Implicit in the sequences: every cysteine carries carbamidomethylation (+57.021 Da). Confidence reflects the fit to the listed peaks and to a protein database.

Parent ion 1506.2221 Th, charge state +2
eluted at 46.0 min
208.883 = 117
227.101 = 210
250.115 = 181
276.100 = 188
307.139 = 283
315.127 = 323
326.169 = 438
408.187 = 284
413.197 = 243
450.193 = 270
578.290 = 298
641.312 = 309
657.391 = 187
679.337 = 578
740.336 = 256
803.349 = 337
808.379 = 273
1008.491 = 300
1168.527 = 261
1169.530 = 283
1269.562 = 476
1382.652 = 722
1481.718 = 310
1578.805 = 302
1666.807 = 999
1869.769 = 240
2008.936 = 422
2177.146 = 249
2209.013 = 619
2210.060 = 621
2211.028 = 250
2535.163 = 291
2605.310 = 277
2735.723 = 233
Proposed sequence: AENYPEVSIDQVGQVLTCSLETGLTCK (0.99)
Modified residues: only the fixed ones
Matched intensity: 63%
Backbone bonds with an ion: 14 of 26
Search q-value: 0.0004
Measured neutral mass: 3010.430 Da
Order not fixed by the main ion series: A1-N3, Y4-V7, S8-I9, D10-V12, G13-Q14, S19-L20, G23-L24, C26-K27
Assigned peaks: 1666.807 [y(15)] | 1382.652 [y(12)] | 679.337 [y(6)] | 1269.562 [y(11)] | 326.169 [internal-PEV] | 2008.936 [y(18)] | 803.349 [b(7)] | 315.127 [b(3)] | 1481.718 [y(13)] | 641.312 [internal-PEVSID] | 1008.491 [y(9)] | 578.290 [y(5)] | 408.187 [y(3)] | 307.139 [y(2)] | 1169.530 [y(10) 13C] | 808.379 [y(7)] | 1168.527 [y(10)] | 413.197 [internal-PEVS] | 227.101 [internal-PE]

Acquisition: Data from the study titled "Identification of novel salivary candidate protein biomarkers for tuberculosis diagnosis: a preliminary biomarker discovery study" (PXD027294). Sampled organism(s): Homo sapiens. Experimental condition: material: saliva. Proteins were subjected to digestion with trypsin. Setup: Q Exactive, HCD.